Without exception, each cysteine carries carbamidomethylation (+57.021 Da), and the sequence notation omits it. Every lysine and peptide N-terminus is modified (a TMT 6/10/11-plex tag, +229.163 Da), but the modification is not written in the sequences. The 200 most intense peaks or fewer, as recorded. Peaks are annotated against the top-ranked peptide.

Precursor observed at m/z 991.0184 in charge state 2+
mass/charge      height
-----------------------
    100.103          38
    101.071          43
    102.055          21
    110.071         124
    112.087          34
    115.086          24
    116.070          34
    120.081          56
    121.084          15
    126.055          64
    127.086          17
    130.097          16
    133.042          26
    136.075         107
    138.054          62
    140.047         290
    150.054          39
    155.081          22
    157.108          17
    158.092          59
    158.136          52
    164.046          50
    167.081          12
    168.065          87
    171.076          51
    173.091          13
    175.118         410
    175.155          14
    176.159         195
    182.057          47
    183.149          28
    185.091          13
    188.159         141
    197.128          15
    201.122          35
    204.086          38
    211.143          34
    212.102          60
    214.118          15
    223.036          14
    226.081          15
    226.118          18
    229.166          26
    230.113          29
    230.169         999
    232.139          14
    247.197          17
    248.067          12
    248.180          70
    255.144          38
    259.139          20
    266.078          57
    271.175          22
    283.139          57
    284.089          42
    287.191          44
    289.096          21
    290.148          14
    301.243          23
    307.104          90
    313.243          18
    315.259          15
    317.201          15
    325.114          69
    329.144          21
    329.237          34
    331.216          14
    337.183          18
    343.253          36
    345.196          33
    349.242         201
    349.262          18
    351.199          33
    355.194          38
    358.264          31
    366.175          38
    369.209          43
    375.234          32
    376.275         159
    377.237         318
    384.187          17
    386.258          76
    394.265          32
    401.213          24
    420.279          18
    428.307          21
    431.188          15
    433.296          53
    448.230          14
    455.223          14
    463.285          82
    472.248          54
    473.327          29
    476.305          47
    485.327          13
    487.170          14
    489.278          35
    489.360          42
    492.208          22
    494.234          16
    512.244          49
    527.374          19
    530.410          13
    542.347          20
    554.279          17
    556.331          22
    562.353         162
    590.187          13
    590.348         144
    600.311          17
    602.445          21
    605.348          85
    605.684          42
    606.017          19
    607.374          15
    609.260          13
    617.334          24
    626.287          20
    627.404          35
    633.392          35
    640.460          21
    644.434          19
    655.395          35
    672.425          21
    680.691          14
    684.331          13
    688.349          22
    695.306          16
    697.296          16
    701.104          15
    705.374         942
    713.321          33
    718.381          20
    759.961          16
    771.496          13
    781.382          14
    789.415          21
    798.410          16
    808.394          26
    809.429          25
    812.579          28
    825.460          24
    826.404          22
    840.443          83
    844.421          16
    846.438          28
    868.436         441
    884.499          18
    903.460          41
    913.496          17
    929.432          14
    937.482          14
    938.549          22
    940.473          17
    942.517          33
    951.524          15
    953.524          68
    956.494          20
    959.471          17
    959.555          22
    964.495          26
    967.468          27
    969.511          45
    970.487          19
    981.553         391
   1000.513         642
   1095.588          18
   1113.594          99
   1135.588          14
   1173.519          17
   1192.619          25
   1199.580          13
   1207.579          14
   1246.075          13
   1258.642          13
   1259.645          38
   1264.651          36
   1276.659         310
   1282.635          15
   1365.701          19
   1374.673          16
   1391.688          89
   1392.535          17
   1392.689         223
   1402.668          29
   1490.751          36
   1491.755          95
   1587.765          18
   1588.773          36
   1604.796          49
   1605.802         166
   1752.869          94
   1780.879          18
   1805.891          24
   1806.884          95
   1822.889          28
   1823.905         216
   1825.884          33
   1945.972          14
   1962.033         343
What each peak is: 230.169 intact tag, 705.374 b(4), 1000.513 y(10), 868.436 b(5), 175.118 y(1), 377.237 b(1), 1276.659 y(12), 349.242 a(1), 562.353 a(3), 590.348 b(3), 136.075 imm. Y, 1113.594 y(11), 1391.688 y(13), 840.443 a(5), 463.285 a(2), 212.102 int(PGG), 158.092 y(1)-NH3, 283.139 int(PGGA), 120.081 imm. F, 472.248 y(4)-NH3, 1604.796 y(15), 512.244 int(PGGATQ), 101.071 imm. Q, 903.460 y(9), 1490.751 y(14), 489.278 y(4), 201.122 int(SI), 112.087 imm. R-NH3, 211.143 int(LP), 375.234 y(3), 230.113 int(TQ), 846.438 y(8), 183.149 int(LP-CO), 964.495 b(6)-NH3, 1192.619 b(9), 617.334 y(5), 688.349 b(4)-NH3, 271.175 y(2)-NH3, 492.208 int(NVDY), 155.081 int(PG), 329.144 int(NVD), 789.415 y(7), 718.381 y(6), 1095.588 y(11)-H2O, 1587.765 y(15)-NH3, 157.108 y(1)-H2O, 384.187 int(PGGAT), 127.086 int(PG-CO), 600.311 y(5)-NH3, 121.084 imm. F isotope, 431.188 int(TQNS), 214.118 int(NV), 1135.588 b(8), 173.091 int(AT), 1258.642 y(12)-H2O
Assignment: FNVDYLPGGATQNSIR
Chance of being right: 0.99
Modifications: only the fixed ones
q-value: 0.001
Neutral mass: 1980.022 Da

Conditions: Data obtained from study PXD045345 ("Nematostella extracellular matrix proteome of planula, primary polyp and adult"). This one is from Nematostella vectensis. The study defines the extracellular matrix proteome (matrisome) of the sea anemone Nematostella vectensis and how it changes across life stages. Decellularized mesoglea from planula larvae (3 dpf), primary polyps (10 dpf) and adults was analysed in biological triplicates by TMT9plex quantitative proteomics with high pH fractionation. Sample conditions: material: decellularized mesoglea (extracellular matrix). Proteins were digested with trypsin. Mass spectrometer: Q Exactive.